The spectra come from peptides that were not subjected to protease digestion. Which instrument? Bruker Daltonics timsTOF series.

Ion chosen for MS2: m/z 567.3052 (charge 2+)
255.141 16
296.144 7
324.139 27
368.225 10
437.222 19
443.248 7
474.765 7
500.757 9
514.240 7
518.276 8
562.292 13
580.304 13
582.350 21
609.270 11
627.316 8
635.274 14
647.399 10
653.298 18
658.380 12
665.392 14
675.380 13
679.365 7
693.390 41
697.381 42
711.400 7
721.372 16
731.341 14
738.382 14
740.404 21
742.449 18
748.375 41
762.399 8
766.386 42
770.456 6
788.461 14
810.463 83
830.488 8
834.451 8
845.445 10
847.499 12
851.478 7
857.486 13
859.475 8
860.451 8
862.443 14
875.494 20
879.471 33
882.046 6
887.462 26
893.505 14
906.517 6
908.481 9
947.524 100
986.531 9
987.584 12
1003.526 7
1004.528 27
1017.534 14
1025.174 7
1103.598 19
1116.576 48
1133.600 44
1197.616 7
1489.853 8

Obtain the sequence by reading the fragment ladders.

A precursor at m/z 567.3052 with charge 2+ means a neutral mass of 1132.596 Da.

From a start of water plus a proton (19.018), the y ions read from the C-terminal end:
y2 255.141: +236.123 = perhaps H + V (order unknown)
y3 368.225: +113.084 = L/I
y5 582.350: +214.125 = perhaps L/I + T (order unknown)
y6 697.381: +115.031 = D
y7 810.463: +113.082 = L/I
y8 947.524: +137.061 = H
From the final y ion to the whole peptide (MH+): 186.08 = W

b series (read from the N-terminus; start 1.007, a proton):
b2 324.139: +323.132 = perhaps H + W (order unknown)
b3 437.222: +113.083 = L/I
b5 653.298: +216.076 = perhaps C + L/I, or D + T, or E + S (order unknown)
b6 766.386: +113.088 = L/I
b7 879.471: +113.085 = L/I
MH+ minus water minus the last b ion: 236.12 = perhaps H + V (order unknown)

b 653.298 plus y 582.350 differs from the neutral mass plus two protons by 101.04 = T

These steps get as far as WHLDTLL[gap 236.123], leaving the gaps open. Any L could be I.

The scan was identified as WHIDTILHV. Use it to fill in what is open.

236.123 Da is HV, whose residues add up to 236.127.
Its calculated mass is 1132.603 Da, and the precursor gives 1132.596.

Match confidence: 99%
Peak assignments:
ion	m/z
y2	255.141
y3	368.225
y5	582.350
y6	697.381
y7	810.463
y8	947.524
b2	324.139
b3	437.222
b5	653.298
b6	766.386
b7	879.471
y6-H2O	679.365
b5-H2O	635.274
b6-H2O	748.375
a2	296.144
a6	738.382
a7	851.478
parent	1133.600
IDTI internal	443.248